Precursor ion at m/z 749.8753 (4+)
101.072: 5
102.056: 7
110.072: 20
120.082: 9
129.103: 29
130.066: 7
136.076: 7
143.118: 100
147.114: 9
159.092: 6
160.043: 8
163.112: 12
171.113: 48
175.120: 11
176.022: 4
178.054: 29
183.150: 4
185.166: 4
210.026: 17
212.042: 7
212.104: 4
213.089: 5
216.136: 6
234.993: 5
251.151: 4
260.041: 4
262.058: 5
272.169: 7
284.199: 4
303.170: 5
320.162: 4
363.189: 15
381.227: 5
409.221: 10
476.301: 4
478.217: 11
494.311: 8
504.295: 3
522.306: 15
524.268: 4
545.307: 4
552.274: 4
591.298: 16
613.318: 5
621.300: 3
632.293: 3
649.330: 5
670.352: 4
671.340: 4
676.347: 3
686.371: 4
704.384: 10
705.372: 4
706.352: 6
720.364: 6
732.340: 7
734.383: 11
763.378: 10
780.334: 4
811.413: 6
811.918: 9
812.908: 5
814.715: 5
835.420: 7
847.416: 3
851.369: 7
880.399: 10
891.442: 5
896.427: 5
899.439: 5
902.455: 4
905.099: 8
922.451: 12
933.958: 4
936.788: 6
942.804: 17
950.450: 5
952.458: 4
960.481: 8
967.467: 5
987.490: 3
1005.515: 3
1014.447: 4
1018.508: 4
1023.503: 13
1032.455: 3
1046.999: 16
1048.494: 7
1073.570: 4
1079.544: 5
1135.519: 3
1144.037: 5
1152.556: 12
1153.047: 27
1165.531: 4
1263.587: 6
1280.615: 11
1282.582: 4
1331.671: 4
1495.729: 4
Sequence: AVLGTIHPDPEIEESKQETSMILDSEK [99%]
Modified residues: none
Chemical formula: C128H210N32O48S
Theoretical neutral mass: 2995.4696 Da
Precursor mass error: +0.8 ppm
Share of listed intensity explained: 54%
Cleavages seen: 17 of 26
From protein: Transport and Golgi organization protein 1 homolog (MIA3, Q5JRA6)
Position in protein: 764-790
Taxon: Homo sapiens
Neutral mass: 2995.472 Da
Fragment matches: 143.118 [a(2)]; 171.113 [b(2)]; 129.103 [y(1)-H2O]; 1153.047 [y(20)(2+)]; 110.072 [H immonium]; 942.804 [y(25)(3+)]; 1046.999 [y(18)(2+)]; 591.298 [y(5)]; 363.189 [y(3)]; 1023.503 [y(9)]; 1152.556 [y(10)]; 922.451 [y(8)]; 1280.615 [y(11)]; 478.217 [y(4)]; 704.384 [y(6)]; 409.221 [int GTIH]; 147.114 [y(1)]; 905.099 [y(24)(3+)]; 835.420 [y(7)]; 102.056 [E immonium]; 130.066 [y(2)-NH3(2+)]; 1263.587 [y(11)-NH3]; 216.136 [int SK]; 1144.037 [y(20)-H2O(2+)]; 213.089 [int PD]; 814.715 [y(21)(3+)]; 101.072 [Q immonium]; 933.958 [y(16)(2+)]; 284.199 [b(3)]; 686.371 [y(6)-H2O]; 1495.729 [y(13)]; 251.151 [int IH]; 632.293 [y(11)-NH3(2+)]; 1135.519 [y(10)-NH3]; 987.490 [b(18)(2+)]
Probable second peptide in the scan: IFC[+57.0215]C[+57.0215]HGGLSPDLQSMEQIR, 3+, precursor 750.01. Ions: 175.120 [y(1)]; 545.307 [y(4)]; 676.347 [y(5)]; 763.378 [y(6)]; 891.442 [y(7)]

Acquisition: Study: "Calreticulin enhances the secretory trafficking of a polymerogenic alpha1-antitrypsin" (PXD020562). Species: Homo sapiens. Recorded for this sample: strain: Huh7.5; material: hepatoma cells; treatment: transfected with eYFP-ATZ; extract: GFP-Trap pull-down of eYFP-ATZ. The digest was prepared with trypsin. Fragmented by HCD.